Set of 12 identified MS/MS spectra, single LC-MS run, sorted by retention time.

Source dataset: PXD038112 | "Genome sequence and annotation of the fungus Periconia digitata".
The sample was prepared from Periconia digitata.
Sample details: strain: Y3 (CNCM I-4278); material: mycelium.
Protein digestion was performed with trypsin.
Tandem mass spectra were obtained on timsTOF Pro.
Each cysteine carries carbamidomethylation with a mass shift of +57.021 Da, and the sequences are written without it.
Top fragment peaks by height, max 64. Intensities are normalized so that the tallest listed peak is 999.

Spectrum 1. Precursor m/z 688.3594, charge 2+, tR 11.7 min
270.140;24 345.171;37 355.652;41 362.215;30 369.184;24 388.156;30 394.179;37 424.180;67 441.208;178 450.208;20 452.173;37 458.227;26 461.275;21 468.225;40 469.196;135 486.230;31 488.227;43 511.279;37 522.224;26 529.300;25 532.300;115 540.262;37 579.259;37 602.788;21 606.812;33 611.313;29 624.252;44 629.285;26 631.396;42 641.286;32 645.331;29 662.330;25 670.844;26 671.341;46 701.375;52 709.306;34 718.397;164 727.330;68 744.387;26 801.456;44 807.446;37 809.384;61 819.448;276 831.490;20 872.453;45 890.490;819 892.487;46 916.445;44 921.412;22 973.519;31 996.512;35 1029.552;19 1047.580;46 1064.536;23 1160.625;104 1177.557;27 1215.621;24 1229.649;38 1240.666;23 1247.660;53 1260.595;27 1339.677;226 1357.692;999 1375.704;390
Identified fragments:
m/z 461.275: y4
m/z 532.300: y5 +A
m/z 718.397: y7 +SV
m/z 819.448: y8 +T
m/z 890.490: y9 +A
m/z 1160.625: y12 +NGV
m/z 1247.660: y13 +S
m/z 486.230: b5
m/z 345.171: y3-NH3
m/z 701.375: y7-NH3
m/z 801.456: y8-H2O
m/z 1029.552: y11-NH3
m/z 1229.649: y13-H2O
m/z 468.225: b5-H2O
m/z 469.196: b5-NH3
m/z 641.286: b7-NH3
m/z 727.330: b8-H2O
m/z 996.512: b11-H2O
m/z 1375.704: p
Match: QSNGVATSVAVSQK (0.99)
Modified residues: none; Error: -4.4 ppm; Cleavages seen: 7 of 13; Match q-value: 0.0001; Order taken from the database: N3-V5, S8-V9, V11-K14

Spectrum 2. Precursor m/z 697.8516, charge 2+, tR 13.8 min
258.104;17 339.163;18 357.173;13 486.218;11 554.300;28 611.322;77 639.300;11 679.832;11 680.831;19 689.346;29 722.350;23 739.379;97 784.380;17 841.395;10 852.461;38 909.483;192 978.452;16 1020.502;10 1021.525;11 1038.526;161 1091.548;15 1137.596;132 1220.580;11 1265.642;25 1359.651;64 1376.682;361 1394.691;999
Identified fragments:
m/z 554.300: y4
m/z 611.322: y5 +G
m/z 739.379: y6 +Q
m/z 852.461: y7 +L
m/z 909.483: y8 +G
m/z 1038.526: y9 +E
m/z 1137.596: y10 +V
m/z 1265.642: y11 +Q
m/z 258.104: b2 +EQ
m/z 357.173: b3 +V
m/z 486.218: b4 +E
m/z 784.380: b7 +GLQ
m/z 841.395: b8 +G
m/z 978.452: b9 +H
m/z 1091.548: b10 +L
m/z 1220.580: b11 +E
m/z 722.350: y6-NH3
m/z 1020.502: y9-H2O
m/z 339.163: b3-H2O
m/z 639.300: b6-NH3
m/z 689.346: p-NH3 2+
m/z 1394.691: p
Match: EQVEGLQGHLER (0.99)
Modified residues: none; Error: -4.5 ppm; Cleavages seen: 11 of 11; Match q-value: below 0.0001; Order taken from the database: none

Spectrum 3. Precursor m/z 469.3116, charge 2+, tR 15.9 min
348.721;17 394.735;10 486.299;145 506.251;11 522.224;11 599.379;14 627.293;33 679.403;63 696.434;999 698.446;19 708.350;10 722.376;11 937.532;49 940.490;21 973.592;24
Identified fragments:
m/z 486.299: y4
m/z 599.379: y5 +I
m/z 696.434: y6 +P
m/z 348.721: y6 2+
m/z 679.403: y6-NH3
Match: LKPIPTLR (0.90)
Modified residues: none; Error: -3.6 ppm; Cleavages seen: 3 of 7; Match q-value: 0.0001; Order taken from the database: L1-K2, P5-R8

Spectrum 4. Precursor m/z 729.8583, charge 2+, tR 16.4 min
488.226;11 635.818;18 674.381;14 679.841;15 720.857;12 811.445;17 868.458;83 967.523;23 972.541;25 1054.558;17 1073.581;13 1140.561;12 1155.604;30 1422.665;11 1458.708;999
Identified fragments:
m/z 674.381: y6
m/z 811.445: y7 +H
m/z 868.458: y8 +G
m/z 967.523: y9 +V
m/z 1054.558: y10 +S
m/z 1155.604: y11 +T
m/z 635.818: y12 2+ +D
m/z 1140.561: b11
m/z 720.857: p-H2O 2+
m/z 1458.708: p
Match: TSDTSVGHELLGSR (0.99)
Modified residues: none; Error: -6.2 ppm; Cleavages seen: 8 of 13; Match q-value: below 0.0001; Order taken from the database: T1-S2, E9-L11, G12-R14

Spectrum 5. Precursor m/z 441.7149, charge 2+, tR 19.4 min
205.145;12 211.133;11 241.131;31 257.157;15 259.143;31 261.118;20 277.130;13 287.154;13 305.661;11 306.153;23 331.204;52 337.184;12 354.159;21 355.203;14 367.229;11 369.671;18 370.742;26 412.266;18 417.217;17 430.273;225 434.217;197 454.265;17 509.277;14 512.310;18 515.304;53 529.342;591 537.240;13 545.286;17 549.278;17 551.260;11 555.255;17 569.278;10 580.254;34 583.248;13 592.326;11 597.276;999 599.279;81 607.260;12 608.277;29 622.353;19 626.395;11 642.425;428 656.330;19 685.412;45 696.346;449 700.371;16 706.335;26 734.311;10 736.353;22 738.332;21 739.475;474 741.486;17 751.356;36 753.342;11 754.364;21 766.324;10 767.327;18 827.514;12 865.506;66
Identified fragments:
m/z 434.217: y4
m/z 597.276: y5 +Y
m/z 696.346: y6 +V
m/z 580.254: y5-NH3
Match: WVYGAMR (0.85)
Modified residues: none; Error: -7.4 ppm; Cleavages seen: 3 of 6; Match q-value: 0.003; Order taken from the database: G4-R7

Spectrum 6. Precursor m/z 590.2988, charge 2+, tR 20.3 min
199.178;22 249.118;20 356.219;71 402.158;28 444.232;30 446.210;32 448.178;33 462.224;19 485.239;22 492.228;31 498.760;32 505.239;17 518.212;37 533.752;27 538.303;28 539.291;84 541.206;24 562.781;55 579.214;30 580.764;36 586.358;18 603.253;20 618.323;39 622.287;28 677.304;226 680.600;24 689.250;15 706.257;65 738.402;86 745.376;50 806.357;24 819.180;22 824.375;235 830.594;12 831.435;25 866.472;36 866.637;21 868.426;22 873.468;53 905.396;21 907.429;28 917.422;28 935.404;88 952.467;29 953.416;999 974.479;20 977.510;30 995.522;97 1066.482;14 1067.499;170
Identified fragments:
m/z 492.228: y4
m/z 677.304: y6 +GQ
m/z 824.375: y7 +F
m/z 953.416: y8 +E
m/z 533.752: y9 2+ +I
m/z 356.219: b3 +IIE
m/z 603.253: y5-NH3
m/z 806.357: y7-H2O
m/z 935.404: y8-H2O
m/z 199.178: a2
m/z 448.178: FGQD internal
Match: IIEFGQDETK (0.99)
Modified residues: none; Error: +1.0 ppm; Cleavages seen: 5 of 9; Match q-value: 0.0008; Order taken from the database: G5-Q6, D7-K10

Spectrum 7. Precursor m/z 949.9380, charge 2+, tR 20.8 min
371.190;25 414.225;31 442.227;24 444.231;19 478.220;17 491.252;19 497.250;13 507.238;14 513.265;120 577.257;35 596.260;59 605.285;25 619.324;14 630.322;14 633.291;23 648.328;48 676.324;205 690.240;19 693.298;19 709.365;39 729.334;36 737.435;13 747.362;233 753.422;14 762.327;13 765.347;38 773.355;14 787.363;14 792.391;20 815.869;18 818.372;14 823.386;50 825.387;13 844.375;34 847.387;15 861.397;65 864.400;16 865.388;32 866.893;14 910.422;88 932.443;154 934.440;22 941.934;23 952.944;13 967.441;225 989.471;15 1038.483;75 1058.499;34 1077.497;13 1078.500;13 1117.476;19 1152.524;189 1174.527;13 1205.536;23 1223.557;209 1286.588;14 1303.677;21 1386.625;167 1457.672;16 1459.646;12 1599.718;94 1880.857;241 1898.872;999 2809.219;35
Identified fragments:
m/z 596.260: y5
m/z 823.386: y7 +NI
m/z 910.422: y8 +S
m/z 967.441: y9 +G
m/z 1038.483: y10 +A
m/z 1152.524: y11 +N
m/z 1223.557: y12 +A
m/z 1386.625: y13 +Y
m/z 1457.672: y14 +A
m/z 729.334: y14 2+
m/z 1599.718: y16 +AA
m/z 371.190: b4
m/z 442.227: b5 +A
m/z 513.265: b6 +A
m/z 676.324: b7 +Y
m/z 747.362: b8 +A
m/z 861.397: b9 +N
m/z 932.443: b10 +A
m/z 989.471: b11 +G
m/z 1205.536: y12-H2O
m/z 844.375: b9-NH3
m/z 1058.499: b12-H2O
m/z 1286.588: b14-NH3
m/z 648.328: a7
m/z 1898.872: p
Match: AVEAAAYANAGSNINDGYK (0.99)
Modified residues: none; Error: -10.1 ppm; Cleavages seen: 11 of 18; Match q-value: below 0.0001; Order taken from the database: A1-E3, N13-I14, N15-K19

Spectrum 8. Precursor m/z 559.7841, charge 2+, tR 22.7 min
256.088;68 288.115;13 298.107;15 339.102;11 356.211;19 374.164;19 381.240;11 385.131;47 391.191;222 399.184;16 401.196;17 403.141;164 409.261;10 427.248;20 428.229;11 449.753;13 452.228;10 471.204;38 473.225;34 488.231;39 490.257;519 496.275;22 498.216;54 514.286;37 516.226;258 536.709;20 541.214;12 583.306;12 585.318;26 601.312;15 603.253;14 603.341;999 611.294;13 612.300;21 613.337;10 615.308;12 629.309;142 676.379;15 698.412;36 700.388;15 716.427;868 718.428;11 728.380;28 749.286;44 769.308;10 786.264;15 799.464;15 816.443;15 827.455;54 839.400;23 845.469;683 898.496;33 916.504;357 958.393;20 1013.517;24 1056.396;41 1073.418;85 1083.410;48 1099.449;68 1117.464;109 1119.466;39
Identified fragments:
m/z 391.191: y3 +SER
m/z 490.257: y4 +V
m/z 603.341: y5 +L
m/z 716.427: y6 +L
m/z 845.469: y7 +E
m/z 916.504: y8 +A
m/z 403.141: b4
m/z 516.226: b5 +L
m/z 629.309: b6 +L
m/z 728.380: b7 +V
m/z 374.164: y3-NH3
m/z 473.225: y4-NH3
m/z 698.412: y6-H2O
m/z 827.455: y7-H2O
m/z 898.496: y8-H2O
m/z 449.753: y8-H2O 2+
m/z 256.088: b3-H2O
m/z 385.131: b4-H2O
m/z 498.216: b5-H2O
m/z 611.294: b6-H2O
m/z 488.231: a5
m/z 601.312: a6
m/z 288.115: SAE internal
Match: DSAELLVSER (0.99)
Modified residues: none; Error: -7.0 ppm; Cleavages seen: 6 of 9; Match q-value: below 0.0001; Order taken from the database: D1-S2, S8-R10

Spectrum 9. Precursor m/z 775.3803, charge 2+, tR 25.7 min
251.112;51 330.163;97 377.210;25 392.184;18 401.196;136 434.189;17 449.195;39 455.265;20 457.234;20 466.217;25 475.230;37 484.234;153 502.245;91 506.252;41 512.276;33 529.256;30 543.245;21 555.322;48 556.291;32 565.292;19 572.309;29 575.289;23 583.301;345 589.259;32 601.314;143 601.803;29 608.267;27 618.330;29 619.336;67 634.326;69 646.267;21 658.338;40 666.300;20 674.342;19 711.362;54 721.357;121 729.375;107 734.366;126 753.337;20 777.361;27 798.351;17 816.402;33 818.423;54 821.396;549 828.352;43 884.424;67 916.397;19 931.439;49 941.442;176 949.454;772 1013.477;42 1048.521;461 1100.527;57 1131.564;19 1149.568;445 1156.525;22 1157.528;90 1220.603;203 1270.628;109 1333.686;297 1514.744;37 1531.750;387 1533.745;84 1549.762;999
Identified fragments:
m/z 377.210: y3 +TTR
m/z 506.252: y4 +E
m/z 619.336: y5 +L
m/z 734.366: y6 +D
m/z 821.396: y7 +S
m/z 949.454: y8 +Q
m/z 475.230: y8 2+
m/z 1048.521: y9 +V
m/z 1149.568: y10 +T
m/z 575.289: y10 2+
m/z 1220.603: y11 +A
m/z 1333.686: y12 +L
m/z 330.163: b3 +SEL
m/z 401.196: b4 +A
m/z 502.245: b5 +T
m/z 601.314: b6 +V
m/z 729.375: b7 +Q
m/z 816.402: b8 +S
m/z 931.439: b9 +D
m/z 466.217: y8-H2O 2+
m/z 1131.564: y10-H2O
m/z 601.803: y11-H2O 2+
m/z 658.338: y12-H2O 2+
m/z 484.234: b5-H2O
m/z 583.301: b6-H2O
m/z 711.362: b7-H2O
m/z 1156.525: b11-NH3
m/z 1549.762: p
Match: SELATVQSDLETTR (0.99)
Modified residues: none; Error: -11.0 ppm; Cleavages seen: 10 of 13; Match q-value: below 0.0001; Order taken from the database: S1-E2, T12-R14

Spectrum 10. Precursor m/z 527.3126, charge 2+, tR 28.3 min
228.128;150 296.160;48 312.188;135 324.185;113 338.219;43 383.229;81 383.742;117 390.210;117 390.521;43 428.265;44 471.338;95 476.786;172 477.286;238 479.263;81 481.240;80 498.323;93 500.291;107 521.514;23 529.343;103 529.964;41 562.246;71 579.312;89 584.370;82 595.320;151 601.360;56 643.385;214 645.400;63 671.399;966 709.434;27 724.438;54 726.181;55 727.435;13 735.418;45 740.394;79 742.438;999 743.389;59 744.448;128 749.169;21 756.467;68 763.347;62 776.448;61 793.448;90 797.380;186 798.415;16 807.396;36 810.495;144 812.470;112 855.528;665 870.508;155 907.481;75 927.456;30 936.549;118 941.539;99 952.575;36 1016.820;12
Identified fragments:
m/z 584.370: y5
m/z 671.399: y6 +S
m/z 742.438: y7 +A
m/z 855.528: y8 +L
m/z 428.265: y8 2+
m/z 952.575: y9 +P
m/z 476.786: y9 2+
m/z 312.188: b3 +TPL
m/z 383.229: b4 +A
m/z 724.438: y7-H2O
m/z 793.448: b8-NH3
Match: TPLASLINPK (0.99)
Modified residues: none; Error: -11.7 ppm; Cleavages seen: 5 of 9; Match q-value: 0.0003; Order taken from the database: L6-K10

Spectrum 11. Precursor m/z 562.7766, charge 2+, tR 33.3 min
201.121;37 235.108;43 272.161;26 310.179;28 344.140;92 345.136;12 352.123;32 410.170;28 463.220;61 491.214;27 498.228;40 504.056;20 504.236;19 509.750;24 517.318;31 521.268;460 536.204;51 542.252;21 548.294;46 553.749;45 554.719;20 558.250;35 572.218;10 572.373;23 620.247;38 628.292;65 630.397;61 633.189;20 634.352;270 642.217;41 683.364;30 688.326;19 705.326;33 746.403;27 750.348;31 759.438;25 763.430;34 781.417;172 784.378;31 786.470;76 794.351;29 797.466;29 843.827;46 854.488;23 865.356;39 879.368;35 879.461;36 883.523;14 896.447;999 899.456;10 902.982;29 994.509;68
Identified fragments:
m/z 310.179: y2 +YK
m/z 521.268: y4 +PN
m/z 634.352: y5 +L
m/z 781.417: y6 +F
m/z 896.447: y7 +D
m/z 344.140: b3 +DID
m/z 491.214: b4 +F
m/z 504.236: y4-NH3
m/z 201.121: a2
Match: DIDFLPNYK (0.99)
Modified residues: none; Error: -14.5 ppm; Cleavages seen: 5 of 8; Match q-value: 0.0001; Order taken from the database: D1-I2, P6-N7, Y8-K9

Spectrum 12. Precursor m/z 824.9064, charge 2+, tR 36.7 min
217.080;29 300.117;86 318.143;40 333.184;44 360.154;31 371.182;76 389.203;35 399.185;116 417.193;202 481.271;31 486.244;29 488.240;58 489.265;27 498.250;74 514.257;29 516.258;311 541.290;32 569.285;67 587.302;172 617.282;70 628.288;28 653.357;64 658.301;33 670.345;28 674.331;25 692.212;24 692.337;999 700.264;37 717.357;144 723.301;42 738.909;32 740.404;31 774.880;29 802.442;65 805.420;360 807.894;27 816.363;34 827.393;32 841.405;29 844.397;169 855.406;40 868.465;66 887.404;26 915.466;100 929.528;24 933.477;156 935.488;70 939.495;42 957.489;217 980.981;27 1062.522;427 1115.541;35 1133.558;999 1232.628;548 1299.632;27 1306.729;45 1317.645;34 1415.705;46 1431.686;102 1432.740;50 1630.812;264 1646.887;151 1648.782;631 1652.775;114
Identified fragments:
m/z 692.337: y5
m/z 805.420: y6 +I
m/z 933.477: y7 +Q
m/z 1062.522: y8 +E
m/z 1133.558: y9 +A
m/z 1232.628: y10 +V
m/z 1432.740: y12 +TV
m/z 217.080: b2 +TD
m/z 417.193: b4 +TV
m/z 516.258: b5 +V
m/z 587.302: b6 +A
m/z 844.397: b8 +EQ
m/z 957.489: b9 +I
m/z 674.331: y5-H2O
m/z 915.466: y7-H2O
m/z 1115.541: y9-H2O
m/z 1415.705: y12-NH3
m/z 300.117: b3-H2O
m/z 399.185: b4-H2O
m/z 498.250: b5-H2O
m/z 569.285: b6-H2O
m/z 389.203: a4
m/z 360.154: PDF internal
Match: TDTVVAEQIPDFWK (0.99)
Modified residues: none; Error: -9.8 ppm; Cleavages seen: 7 of 13; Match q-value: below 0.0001; Order taken from the database: T1-D2, T3-V4, P10-K14